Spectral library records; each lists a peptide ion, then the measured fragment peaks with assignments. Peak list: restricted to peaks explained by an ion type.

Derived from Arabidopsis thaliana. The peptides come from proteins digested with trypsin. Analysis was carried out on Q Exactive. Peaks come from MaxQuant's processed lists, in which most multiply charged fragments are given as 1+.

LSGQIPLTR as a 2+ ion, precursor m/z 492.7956
- 486.302: 100 = y4
- 784.467: 45 = y7
- 871.498: 33 = y8
- 599.384: 22 = y5
- 175.119: 17 = y1
- 201.123: 14 = b2
- 173.128: 10 = a2
- 386.203: 7 = b4
ID confidence: 95%

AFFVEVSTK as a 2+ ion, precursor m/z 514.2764
- 809.439: 100 = y7
- 120.081: 88 = immonium F
- 191.118: 78 = a2
- 662.370: 53 = y6
- 563.302: 50 = y5
- 219.112: 34 = b2
- 335.191: 19 = y3
- 434.261: 19 = y4
- 219.149: 18 = FV-CO internal
- 376.186: 10 = FVE internal
- 129.102: 10 = y1-H2O
- 248.160: 7 = y2
- 247.144: 6 = FV internal
- 229.117: 5 = VE internal
- 545.295: 5 = y5-H2O
- 147.113: 4 = y1
- 366.180: 4 = b3
- 201.123: 3 = VE-CO internal
- 405.224: 3 = y7++
- 475.257: 3 = FVEV internal
- 130.086: 2 = y1-NH3
- 211.107: 2 = VE-H2O internal
ID confidence: 99%

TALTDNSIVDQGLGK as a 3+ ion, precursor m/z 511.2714
- 716.393: 100 = y7
- 617.324: 43 = y6
- 485.270: 18 = y5-NH3
- 502.299: 16 = y5
- 145.097: 15 = a2
- 374.239: 15 = y4
- 173.092: 15 = b2
- 685.316: 12 = b7-H2O
- 703.326: 12 = b7
- 204.134: 12 = y2
- 343.161: 10 = VDQ internal
- 129.102: 7 = y1-H2O
- 829.477: 6 = y8
- 301.114: 5 = DQG internal
- 286.176: 5 = b3
- 147.113: 5 = y1
- 173.128: 4 = SI-CO internal
- 201.124: 3 = SI internal
- 317.108: 3 = DNS internal
- 130.086: 3 = y1-NH3
- 387.225: 2 = b4
- 217.083: 2 = TD internal
- 244.094: 2 = DQ internal
ID confidence: 99%